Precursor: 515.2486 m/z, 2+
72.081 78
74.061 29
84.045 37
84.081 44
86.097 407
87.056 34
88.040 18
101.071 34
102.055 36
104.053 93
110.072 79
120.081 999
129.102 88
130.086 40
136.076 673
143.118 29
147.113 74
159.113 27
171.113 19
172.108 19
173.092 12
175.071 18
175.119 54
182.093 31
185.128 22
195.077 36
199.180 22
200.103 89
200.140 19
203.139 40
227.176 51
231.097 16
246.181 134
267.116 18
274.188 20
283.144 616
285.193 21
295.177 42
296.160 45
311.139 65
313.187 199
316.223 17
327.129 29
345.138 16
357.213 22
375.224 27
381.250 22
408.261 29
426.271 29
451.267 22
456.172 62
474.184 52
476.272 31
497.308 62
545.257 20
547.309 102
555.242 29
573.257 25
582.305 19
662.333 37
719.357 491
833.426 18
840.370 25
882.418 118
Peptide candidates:
* FYGDATEVK - confident
PTMs: none | Formula: C47H68N10O16 | Monoisotopic mass: 1028.4815 Da | Precursor mass error: +1.1 ppm | Share of listed intensity explained: 66% | Protein's organism: Giardia intestinalis | Measured neutral mass: 1028.483 Da | Residues the ladder does not order: none
Marked peaks:
72.081: imm. V
74.061: imm. T
84.045: imm. E-H2O
84.081: imm. K-NH3
88.040: imm. D
102.055: imm. E
120.081: imm. F
129.102: y1-H2O
130.086: y1-NH3
136.076: imm. Y
147.113: y1
173.092: AT internal
231.097: TE internal
246.181: y2
283.144: a2
311.139: b2
345.138: GDAT internal
357.213: y3-H2O
375.224: y3
476.272: y4
547.309: y5
662.333: y6
719.357: y7
882.418: y8

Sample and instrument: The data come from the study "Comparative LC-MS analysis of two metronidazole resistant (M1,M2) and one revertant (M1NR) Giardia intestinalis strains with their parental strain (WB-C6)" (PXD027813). Sampled organism(s): Giardia lamblia ATCC 50803. Proteomic comparison of two UV-mutagenesis-derived, in vitro selected metronidazole-resistant Giardia intestinalis lines (M1, M2) and a spontaneous sensitive revertant (M1NR) with their parental line WB-C6, to find changes underlying metronidazole resistance. Four replicates per line were grown without metronidazole; M1 was also grown with 20 µM metronidazole. Conditions of this sample: material: trophozoite cells; medium: TYI-S-33; strain: WB-C6; genotype: parental, metronidazole sensitive. Proteins were subjected to digestion with trypsin. Run on Q Exactive Plus, fragmented with HCD.